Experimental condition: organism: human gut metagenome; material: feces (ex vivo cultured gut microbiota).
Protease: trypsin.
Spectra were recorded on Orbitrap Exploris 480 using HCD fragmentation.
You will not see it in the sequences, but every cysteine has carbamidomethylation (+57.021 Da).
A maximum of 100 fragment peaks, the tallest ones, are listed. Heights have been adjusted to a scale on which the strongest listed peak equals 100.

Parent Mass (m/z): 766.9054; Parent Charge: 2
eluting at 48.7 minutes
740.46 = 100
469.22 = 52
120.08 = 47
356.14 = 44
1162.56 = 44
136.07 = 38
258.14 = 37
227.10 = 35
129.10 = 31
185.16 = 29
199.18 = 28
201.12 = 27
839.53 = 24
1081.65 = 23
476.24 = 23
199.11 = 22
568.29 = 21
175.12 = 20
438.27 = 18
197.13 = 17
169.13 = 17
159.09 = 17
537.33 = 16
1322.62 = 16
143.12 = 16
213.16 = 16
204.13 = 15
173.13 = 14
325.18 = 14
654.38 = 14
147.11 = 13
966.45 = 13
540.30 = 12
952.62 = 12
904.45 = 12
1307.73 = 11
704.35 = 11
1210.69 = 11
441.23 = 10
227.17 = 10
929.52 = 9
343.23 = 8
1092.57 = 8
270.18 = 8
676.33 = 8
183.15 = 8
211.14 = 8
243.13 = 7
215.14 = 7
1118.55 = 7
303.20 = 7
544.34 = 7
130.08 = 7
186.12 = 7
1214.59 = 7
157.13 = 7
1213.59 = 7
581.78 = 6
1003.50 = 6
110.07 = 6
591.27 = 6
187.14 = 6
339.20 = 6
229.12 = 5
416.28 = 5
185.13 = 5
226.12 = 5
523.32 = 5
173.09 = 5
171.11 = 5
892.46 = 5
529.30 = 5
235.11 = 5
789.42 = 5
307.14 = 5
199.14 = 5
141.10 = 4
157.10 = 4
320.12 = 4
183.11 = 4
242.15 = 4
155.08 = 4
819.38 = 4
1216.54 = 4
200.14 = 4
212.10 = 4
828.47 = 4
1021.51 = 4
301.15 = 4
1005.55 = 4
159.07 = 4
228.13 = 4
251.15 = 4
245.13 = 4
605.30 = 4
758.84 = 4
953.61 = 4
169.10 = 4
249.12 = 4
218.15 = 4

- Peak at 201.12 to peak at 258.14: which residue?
  The interval measures 57.02 and matches glycine (G), residue mass 57.02.

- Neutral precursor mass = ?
  M = (m/z − 1.00728) × 2 = 1531.796 Da.

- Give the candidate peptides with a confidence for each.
  SLGIPVFDLN[Deamidated]SVDR (confidence 99%)

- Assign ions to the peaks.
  {"imm(F)": 120.08, "a(2)": 173.13, "y(1)": 175.12, "b(2)-H2O": 183.11, "b(2)": 201.12, "b(3)": 258.14, "y(4)": 476.24, "y(10)^2": 581.78, "y(5)": 591.27, "y(6)": 704.35, "y(7)": 819.38, "y(8)": 966.45, "y(10)": 1162.56}